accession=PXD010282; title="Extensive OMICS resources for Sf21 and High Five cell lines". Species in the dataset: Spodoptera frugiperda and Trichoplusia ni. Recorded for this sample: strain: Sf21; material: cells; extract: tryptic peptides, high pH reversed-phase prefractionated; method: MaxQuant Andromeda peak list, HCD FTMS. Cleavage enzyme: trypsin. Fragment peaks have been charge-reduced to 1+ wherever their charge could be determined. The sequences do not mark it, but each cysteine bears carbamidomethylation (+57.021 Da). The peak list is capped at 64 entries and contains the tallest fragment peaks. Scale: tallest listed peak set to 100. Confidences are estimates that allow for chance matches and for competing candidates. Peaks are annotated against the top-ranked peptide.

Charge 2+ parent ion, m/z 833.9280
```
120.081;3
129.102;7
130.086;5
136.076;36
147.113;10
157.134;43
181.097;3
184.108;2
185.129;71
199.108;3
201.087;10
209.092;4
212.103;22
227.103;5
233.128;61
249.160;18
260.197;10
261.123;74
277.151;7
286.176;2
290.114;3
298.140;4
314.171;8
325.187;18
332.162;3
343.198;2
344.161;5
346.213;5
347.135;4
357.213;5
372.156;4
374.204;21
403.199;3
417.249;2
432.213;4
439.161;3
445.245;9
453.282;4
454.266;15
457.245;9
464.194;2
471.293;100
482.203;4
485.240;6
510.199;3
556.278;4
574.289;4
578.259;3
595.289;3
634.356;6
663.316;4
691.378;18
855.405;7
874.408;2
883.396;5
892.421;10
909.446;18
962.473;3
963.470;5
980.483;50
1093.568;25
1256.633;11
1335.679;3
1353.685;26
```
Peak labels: 129.102 = y1-H2O; 130.086 = y1-NH3; 136.076 = Y immonium; 147.113 = y1; 157.134 = a2; 184.108 = PN-CO internal; 185.129 = b2; 199.108 = EP-CO internal; 201.087 = AE internal; 209.092 = EP-H2O internal; 212.103 = PN internal; 227.103 = EP internal; 233.128 = PY-CO internal; 260.197 = y2; 261.123 = PY internal; 286.176 = a3; 290.114 = AW[+31.9898] internal; 298.140 = AEP internal; 314.171 = b3; 325.187 = PNL internal; 347.135 = AW[+31.9898]G internal; 357.213 = y3-NH3; 374.204 = PYI internal; 403.199 = IAW[+31.9898] internal; 439.161 = W[+31.9898]GY internal; 445.245 = PYIA internal; 453.282 = y4-H2O; 454.266 = y4-NH3; 471.293 = y4; 510.199 = AW[+31.9898]GY internal; 556.278 = b5-H2O; 574.289 = b5; 634.356 = y5; 663.316 = PYIAW[+31.9898] internal; 691.378 = y6; 892.421 = y7-NH3; 909.446 = y7; 980.483 = y8; 1093.568 = y9; 1256.633 = y10; 1353.685 = y11
What it could be:
#1 IAEPYIAW[+31.9898]GYPNLK [0.90]
Modified residues: dioxidation on W8 | Molecular formula: C80H115N17O22 | Calculated mass: 1665.8403 Da | Intensity explained: 87% | Backbone bonds with an ion: 11 of 13 | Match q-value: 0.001 | Precursor neutral mass: 1665.841 Da